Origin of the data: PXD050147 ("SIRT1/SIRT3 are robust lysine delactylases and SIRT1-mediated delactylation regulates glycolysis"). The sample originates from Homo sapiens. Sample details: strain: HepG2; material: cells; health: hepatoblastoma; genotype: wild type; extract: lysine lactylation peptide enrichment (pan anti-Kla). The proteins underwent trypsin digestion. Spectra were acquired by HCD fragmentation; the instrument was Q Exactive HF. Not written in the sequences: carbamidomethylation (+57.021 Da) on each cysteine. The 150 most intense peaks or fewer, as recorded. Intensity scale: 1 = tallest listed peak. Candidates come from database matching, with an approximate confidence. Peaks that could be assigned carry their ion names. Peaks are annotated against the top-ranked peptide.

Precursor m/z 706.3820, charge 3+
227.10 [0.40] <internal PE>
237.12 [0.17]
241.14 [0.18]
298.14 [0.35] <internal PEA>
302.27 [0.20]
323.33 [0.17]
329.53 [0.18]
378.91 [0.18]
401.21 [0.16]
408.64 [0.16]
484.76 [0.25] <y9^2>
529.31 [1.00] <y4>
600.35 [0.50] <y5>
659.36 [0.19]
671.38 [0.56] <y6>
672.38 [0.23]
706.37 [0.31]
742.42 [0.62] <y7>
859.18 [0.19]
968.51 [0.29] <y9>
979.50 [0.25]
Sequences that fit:
  LPGEGNAGLLGLGPEAAAPGK[Lactyl]R [low, 40%]
Observed mass: 2116.124 Da